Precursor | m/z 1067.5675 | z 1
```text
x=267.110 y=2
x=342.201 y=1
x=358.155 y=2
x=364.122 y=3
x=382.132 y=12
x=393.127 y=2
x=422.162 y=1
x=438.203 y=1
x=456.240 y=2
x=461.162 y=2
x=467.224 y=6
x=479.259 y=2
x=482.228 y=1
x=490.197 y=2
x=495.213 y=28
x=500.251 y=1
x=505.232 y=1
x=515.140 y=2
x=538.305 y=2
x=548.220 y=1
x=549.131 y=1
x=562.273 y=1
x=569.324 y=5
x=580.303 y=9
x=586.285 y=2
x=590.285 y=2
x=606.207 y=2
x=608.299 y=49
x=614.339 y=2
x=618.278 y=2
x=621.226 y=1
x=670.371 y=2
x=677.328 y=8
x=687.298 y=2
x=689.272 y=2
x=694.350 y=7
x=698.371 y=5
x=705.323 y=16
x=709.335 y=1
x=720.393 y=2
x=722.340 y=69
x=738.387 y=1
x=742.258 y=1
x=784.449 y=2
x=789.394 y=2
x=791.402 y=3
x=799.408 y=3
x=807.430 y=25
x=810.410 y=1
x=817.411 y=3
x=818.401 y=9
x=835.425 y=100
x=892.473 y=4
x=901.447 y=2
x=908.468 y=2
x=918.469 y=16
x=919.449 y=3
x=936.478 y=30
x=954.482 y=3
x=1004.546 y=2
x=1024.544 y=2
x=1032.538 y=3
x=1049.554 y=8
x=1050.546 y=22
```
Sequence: HEDLLNITL (0.99)
Chemical formula: C47H78N12O16; Precursor error: -5.3 ppm; Intensity explained: 83%; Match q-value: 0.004; From protein: Kinesin-associated protein 3 (KIFAP3, Q92845); Position in protein: 357-365; Species: Homo sapiens; Measured neutral mass: 1066.560 Da; Stretches of unproven order: H1-E2
Fragment matches:
* 835.43 = b7
* 722.34 = b6
* 608.30 = b5
* 936.48 = b8
* 495.21 = b4
* 807.43 = a7
* 1050.55 = p-NH3
* 705.32 = b6-NH3
* 918.47 = b8-H2O
* 382.13 = b3
* 580.30 = a5
* 818.40 = b7-NH3
* 1049.55 = p-H2O
* 694.35 = a6
* 467.22 = a4
* 919.45 = b8-NH3
* 817.41 = b7-H2O
* 456.24 = DLLN internal
* 908.47 = a8
* 267.11 = b2
* 590.29 = b5-H2O
* 358.16 = EDL internal
* 342.20 = DLL internal

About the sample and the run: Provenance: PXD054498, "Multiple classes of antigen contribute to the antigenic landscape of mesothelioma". Source organism: Homo sapiens. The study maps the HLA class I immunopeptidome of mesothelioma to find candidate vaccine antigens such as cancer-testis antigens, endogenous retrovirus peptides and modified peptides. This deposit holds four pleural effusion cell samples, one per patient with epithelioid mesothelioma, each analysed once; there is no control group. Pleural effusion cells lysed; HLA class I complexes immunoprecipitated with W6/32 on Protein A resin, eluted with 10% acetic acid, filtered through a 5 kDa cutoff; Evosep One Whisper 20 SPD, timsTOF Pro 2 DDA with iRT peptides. Recorded for this sample: material: pleural effusion cells; clinical group: epithelioid malignant pleural mesothelioma; extract: HLA class I peptides (W6/32 immunoprecipitation). Enzyme: none (no digestion step). The mass spectrometer was Bruker Daltonics timsTOF series.